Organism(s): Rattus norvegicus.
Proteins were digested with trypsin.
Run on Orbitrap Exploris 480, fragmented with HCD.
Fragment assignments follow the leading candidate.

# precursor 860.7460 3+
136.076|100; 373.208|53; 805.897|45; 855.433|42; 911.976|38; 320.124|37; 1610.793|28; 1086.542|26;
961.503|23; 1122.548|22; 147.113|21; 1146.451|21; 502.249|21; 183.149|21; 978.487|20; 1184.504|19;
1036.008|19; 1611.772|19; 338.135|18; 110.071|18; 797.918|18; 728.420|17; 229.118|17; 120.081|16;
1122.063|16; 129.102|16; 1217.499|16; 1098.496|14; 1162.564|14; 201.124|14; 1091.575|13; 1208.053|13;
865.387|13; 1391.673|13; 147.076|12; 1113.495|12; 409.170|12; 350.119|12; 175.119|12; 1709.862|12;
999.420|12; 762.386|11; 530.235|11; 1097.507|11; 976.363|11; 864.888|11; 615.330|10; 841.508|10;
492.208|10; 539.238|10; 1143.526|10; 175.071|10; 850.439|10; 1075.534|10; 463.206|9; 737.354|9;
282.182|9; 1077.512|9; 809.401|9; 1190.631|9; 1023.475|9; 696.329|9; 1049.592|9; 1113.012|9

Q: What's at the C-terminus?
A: Lysine [K].

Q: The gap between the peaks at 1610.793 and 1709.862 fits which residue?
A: The distance between the peaks is 99.069, which fits the residue mass of valine (V), 99.068.

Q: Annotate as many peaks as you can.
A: 110.071 imm(H), 129.102 y1-18, 136.076 imm(Y), 147.076 a2, 147.113 y1, 175.071 b2, 320.124 b3-18, 338.135 b3, 350.119 internal TC(mmts)V, 373.208 y3, 409.170 b4, 463.206 internal TC(mmts)VL, 492.208 b5-18, 502.249 y4, 615.330 y5, 728.420 y6, 762.386 y13^2, 805.897 y14^2, 841.508 y7, 855.433 y15^2, 911.976 y16^2, 961.503 y17^2, 1036.008 y18^2, 1049.592 y9, 1077.512 y19-18^2, 1086.542 y19^2, 1122.063 y20^2, 1610.793 y14, 1709.862 y15

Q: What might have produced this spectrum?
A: SSYATC(mmts)VLVSEEDTHAIIIEPEK, confident

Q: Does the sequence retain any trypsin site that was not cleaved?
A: There are none.

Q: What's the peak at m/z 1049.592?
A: At m/z 1049.592: y9, corresponding to the last 9 residues (HAIIIEPEK), charge 1+.

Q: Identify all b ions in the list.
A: b2, b3 and b4.